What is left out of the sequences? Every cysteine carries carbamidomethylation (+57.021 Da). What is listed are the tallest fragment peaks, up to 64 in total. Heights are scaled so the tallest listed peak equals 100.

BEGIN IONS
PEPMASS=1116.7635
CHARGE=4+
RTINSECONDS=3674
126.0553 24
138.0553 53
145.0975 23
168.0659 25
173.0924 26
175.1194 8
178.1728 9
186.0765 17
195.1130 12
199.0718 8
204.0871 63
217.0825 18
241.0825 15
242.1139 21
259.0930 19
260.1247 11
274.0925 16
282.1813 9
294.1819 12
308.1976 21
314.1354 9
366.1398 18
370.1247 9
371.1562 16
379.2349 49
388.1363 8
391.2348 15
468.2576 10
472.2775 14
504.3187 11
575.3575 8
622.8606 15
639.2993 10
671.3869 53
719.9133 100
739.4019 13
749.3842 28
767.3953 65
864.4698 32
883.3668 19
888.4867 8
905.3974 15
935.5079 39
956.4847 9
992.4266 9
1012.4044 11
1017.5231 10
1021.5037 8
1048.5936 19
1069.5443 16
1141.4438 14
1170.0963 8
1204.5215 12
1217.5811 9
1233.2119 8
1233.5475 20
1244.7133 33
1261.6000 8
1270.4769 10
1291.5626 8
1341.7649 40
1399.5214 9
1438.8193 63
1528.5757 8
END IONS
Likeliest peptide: TASEPPLAPPVSEEEDEEEEEEEDDNEPPPVIAPRPEHTK
P(correct): 90%
Runners-up: none found
Chemical formula: C189H287N47O78; Calculated monoisotopic mass: 4462.9936 Da; Error: +7.0 ppm; Share of listed intensity explained: 67%; Precursor neutral mass: 4463.025 Da; Order not fixed by the main ion series: T1-A2, E4-A8, P9-E23, D24-E27, P30-V31, P34-K40
Ions assigned:
719.91,y13++
767.40,b8
1438.82,y13
671.39,y12++
379.23,internal PPLA
1341.76,y12
935.51,y8
1244.71,y11
864.47,y7
749.38,b8-H2O
173.09,b2
145.10,a2
242.11,b3-H2O
308.20,internal PPL
1233.55,y32+++ isotope
259.09,internal EE
1048.59,y9
217.08,internal SE
371.16,b4-H2O
391.23,internal PPPV
241.08,internal EE-H2O
622.86,y11++
739.40,a8
195.11,internal PP
294.18,internal PPV
504.32,internal PPPVI
260.12,b3
468.26,y8++
639.30,internal PPVSEE
370.12,internal EEE-H2O
282.18,internal PLA
956.48,y17++
314.14,internal SEP
199.07,internal SE-H2O
575.36,internal PLAPPV
388.14,internal EEE
1233.21,y32+++

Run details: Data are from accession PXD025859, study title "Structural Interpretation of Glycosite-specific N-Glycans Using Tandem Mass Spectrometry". The sample: organism: Mus musculus; material: brain; treatment: hexosaminidase. The enzyme used for digestion was trypsin. Spectra were acquired by HCD fragmentation; the instrument was Orbitrap Fusion Lumos.